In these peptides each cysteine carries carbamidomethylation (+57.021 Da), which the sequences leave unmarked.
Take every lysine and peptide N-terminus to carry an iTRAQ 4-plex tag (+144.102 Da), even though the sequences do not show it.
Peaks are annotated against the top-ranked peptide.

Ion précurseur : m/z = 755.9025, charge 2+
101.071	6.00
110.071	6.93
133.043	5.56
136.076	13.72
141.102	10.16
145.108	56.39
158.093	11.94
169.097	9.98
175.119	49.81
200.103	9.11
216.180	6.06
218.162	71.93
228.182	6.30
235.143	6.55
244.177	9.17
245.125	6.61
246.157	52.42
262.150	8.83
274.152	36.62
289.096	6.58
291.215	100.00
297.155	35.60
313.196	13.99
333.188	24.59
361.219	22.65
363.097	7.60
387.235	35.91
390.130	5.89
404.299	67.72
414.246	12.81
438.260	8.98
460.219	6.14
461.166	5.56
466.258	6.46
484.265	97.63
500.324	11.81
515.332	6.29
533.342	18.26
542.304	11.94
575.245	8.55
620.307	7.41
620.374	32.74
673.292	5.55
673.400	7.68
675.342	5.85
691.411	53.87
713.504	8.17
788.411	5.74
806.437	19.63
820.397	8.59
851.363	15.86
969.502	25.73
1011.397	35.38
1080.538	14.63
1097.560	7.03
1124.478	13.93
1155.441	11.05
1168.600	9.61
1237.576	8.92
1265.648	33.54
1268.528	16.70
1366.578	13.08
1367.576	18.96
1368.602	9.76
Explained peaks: {"291.215": "y1 +K", "404.299": "y2 +L", "533.342": "y3 +E", "620.374": "y4 +S", "691.411": "y5 +A", "806.437": "y6 +D", "969.502": "y7 +Y", "1097.560": "y8 +Q", "1168.600": "y9 +A", "1265.648": "y10 +P", "246.157": "b1 +T", "414.246": "b3 +PA", "542.304": "b4 +Q", "820.397": "b6 +YD", "515.332": "y3-H2O", "673.400": "y5-H2O", "1080.538": "y8-NH3", "218.162": "a1", "141.102": "int PA-CO", "169.097": "int PA", "200.103": "int AQ", "297.155": "int PAQ", "460.219": "int PAQY", "575.245": "int PAQYD", "101.071": "Q immonium", "136.076": "Y immonium", "145.108": "intact tag"}
Sequences that fit:
* TPAQYDASELK (0.99)
Mods: only the fixed ones
Chemical formula: C61[13C]6H107N15[15N]2O22
Theoretical neutral mass: 1509.7919 Da
Mass error: -0.9 ppm
Bonds covered: 10 of 10
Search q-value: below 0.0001
Order not fixed by the main ion series: none

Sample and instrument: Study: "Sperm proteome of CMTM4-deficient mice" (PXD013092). The sample was taken from Mus musculus. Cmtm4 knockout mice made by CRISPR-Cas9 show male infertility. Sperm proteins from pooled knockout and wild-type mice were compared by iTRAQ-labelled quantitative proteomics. The sample: material: sperm; itraq mix: Cmtm4 knockout and wild type. Protease for the digest: trypsin. Acquisition was done on Q Exactive.